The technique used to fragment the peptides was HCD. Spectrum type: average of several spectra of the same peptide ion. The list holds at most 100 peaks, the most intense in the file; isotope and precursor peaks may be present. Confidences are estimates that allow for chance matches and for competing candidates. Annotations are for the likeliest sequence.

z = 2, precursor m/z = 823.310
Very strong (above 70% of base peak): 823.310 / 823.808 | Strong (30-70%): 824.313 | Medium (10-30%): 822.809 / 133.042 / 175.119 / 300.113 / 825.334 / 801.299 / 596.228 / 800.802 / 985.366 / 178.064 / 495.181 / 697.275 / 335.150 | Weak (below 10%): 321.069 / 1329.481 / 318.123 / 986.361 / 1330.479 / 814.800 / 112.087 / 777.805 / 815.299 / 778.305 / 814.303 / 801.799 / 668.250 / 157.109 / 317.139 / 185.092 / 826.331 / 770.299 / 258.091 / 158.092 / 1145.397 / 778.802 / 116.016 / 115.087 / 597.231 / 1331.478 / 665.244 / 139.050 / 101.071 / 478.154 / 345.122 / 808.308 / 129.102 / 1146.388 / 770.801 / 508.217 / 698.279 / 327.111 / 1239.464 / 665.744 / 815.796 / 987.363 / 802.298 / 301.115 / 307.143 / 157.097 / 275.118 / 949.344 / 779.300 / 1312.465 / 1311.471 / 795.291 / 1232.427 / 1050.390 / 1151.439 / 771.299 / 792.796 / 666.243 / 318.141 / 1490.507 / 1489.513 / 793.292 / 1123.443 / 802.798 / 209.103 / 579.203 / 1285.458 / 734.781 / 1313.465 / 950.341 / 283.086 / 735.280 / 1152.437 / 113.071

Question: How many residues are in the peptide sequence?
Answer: A total of 12 residues.

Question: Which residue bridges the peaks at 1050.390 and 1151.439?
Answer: Gap 101.049: threonine (T), residue mass 101.048.

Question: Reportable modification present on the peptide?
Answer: Yes. Present: carbamidomethylation on C1, carbamidomethylation on C5, carbamidomethylation on C6, carbamidomethylation on C10 and carbamidomethylation on C11.

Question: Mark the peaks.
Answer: 175.119 y1, 335.150 y2, 495.181 y3, 596.228 y4, 697.275 y5, 825.334 y6, 985.366 y7, 1145.397 y8, 1232.427 y9, 1329.481 y10, 665.244 y10^2+, 317.139 b2, 949.344 b7, 1050.390 b8, 1151.439 b9, 1311.471 b10, 157.109 y1-H2O, 158.092 y1-NH3, 318.123 y2-NH3, 478.154 y3-NH3, 579.203 y4-NH3, 808.308 y6-NH3, 1312.465 y10-NH3, 734.781 y11-NH3^2+, 300.113 b2-NH3, 133.042 a1, 1123.443 a9, 814.303 precursor-H2O^2+, 814.800 precursor-NH3^2+, 823.310 precursor^2+, 157.097 int(PS-CO), 185.092 int(PS), 321.069 int(C[Carbamidomethyl]C[Carbamidomethyl]), 327.111 int(PSC[Carbamidomethyl]-H2O), 345.122 int(PSC[Carbamidomethyl]), 101.071 Imm-Q, 112.087 Imm-R-NH3, 301.115 b2-NH3 M+1, 318.141 b2 M+1, 597.231 y4 M+1, 665.744 y10^2+ M+1, 666.243 y10^2+ M+2, 698.279 y5 M+1, 735.280 y11-NH3^2+ M+1, 815.299 precursor-NH3^2+ M+1, 815.796 precursor-NH3^2+ M+2, 823.808 precursor^2+ M+1, 824.313 precursor^2+ M+2, 826.331 y6 M+1, 950.341 b7 M+1, 986.361 y7 M+1, 987.363 y7 M+2, 1146.388 y8 M+1, 1152.437 b9 M+1, 1313.465 y10-NH3 M+1, 1330.479 y10 M+1, 1331.478 y10 M+2

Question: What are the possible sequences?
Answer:
1. C[Carbamidomethyl]RPSC[Carbamidomethyl]C[Carbamidomethyl]QTTC[Carbamidomethyl]C[Carbamidomethyl]R (confident, 99%)

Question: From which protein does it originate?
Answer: Keratin-associated protein 4-2 (KRTAP4-2, Q9BYR5), residues 21 to 32 (other genes whose proteins hold it: 6).

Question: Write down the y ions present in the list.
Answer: y1, y2, y3, y4, y5, y6, y7, y8, y9 and y10.